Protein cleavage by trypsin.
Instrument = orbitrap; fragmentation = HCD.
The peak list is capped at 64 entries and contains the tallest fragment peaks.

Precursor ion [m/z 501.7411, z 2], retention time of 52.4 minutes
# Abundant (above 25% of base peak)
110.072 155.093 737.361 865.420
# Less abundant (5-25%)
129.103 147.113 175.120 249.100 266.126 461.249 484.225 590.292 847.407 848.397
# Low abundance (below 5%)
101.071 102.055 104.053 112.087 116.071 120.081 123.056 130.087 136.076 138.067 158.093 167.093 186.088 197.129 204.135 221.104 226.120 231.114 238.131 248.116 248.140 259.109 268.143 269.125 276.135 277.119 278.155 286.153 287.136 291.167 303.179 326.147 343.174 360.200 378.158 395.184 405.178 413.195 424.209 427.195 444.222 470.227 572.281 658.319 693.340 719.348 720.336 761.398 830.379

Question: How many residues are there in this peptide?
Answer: 8 residues long.

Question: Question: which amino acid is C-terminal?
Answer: Arginine, written R.

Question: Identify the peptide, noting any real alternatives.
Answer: {"HQFETGQR": 0.99}

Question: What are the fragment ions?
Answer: 101.071 is imm. Q; 102.055 is imm. E; 110.072 is imm. H; 112.087 is imm. R-NH3; 120.081 is imm. F; 158.093 is y1-NH3; 175.120 is y1; 186.088 is internal GQ; 238.131 is a2; 248.116 is b2-H2O; 248.140 is internal QF-CO; 249.100 is b2-NH3; 259.109 is internal FE-H2O; 266.126 is b2; 276.135 is internal QF; 277.119 is internal FE; 286.153 is y2-NH3; 287.136 is y5-NH3++; 303.179 is y2; 343.174 is y3-NH3; 360.200 is y3; 395.184 is b3-H2O; 405.178 is internal QFE; 413.195 is b3; 424.209 is y7-H2O++; 444.222 is y4-NH3; 461.249 is y4; 572.281 is y5-H2O; 590.292 is y5; 719.348 is y6-H2O; 720.336 is y6-NH3; 737.361 is y6; 847.407 is y7-H2O; 848.397 is y7-NH3; 865.420 is y7

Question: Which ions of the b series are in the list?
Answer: b2 and b3.

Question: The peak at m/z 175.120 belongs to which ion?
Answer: That peak, m/z 175.120, is y1: the last residue (R), charge 1+.

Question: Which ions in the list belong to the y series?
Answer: y1, y2, y3, y4, y5, y6 and y7.

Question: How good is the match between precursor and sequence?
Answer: A theoretical m/z of 501.7412 puts the error at -0.2 ppm.